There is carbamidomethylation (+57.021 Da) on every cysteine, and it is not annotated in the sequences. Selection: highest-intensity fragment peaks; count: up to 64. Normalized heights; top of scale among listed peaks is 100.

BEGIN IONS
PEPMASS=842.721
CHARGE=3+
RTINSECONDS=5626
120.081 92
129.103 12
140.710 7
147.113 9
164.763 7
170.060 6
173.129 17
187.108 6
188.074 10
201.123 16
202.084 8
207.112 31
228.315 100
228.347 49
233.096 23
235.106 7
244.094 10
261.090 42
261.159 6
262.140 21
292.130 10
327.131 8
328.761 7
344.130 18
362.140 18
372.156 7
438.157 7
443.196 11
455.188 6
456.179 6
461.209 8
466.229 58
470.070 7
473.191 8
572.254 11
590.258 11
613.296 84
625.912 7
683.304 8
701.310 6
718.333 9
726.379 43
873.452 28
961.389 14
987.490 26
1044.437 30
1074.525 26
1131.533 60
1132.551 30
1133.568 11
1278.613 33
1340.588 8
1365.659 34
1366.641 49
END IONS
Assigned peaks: 120.081 = imm(F), 613.296 = y5, 1131.533 = y10, 466.229 = y4, 726.379 = y6, 261.090 = b2, 1365.659 = y12, 1278.613 = y11, 207.112 = SF-CO internal, 1044.437 = b9-H2O, 873.452 = y7, 1074.525 = y9, 987.490 = y8, 233.096 = a2, 262.140 = y2, 344.130 = b3-H2O, 362.140 = b3, 173.129 = TV-CO internal, 201.123 = TV internal, 961.389 = b8, 129.103 = y1-H2O, 443.196 = b4-H2O, 590.258 = b5, 244.094 = NE internal, 292.130 = SFG internal, 147.113 = y1, 461.209 = b4, 235.106 = SF internal, 187.108 = VS internal, 261.159 = FL internal
Leading candidate: METVEQNETVSFGSNFLFGFDK (0.99)
Modified residues: none
Matched intensity: 68%
Bonds covered: 16 of 21
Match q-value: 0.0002
Source protein: Outer membrane protein class 4 (rmpM, A0AAX2J3D6)
Protein positions: 77-98
Observed mass: 2525.141 Da

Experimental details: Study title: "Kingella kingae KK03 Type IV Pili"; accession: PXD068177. The sample was sourced from Kingella kingae PYKK081. Protease for the digest: trypsin. MS instrument: Orbitrap Exploris 480.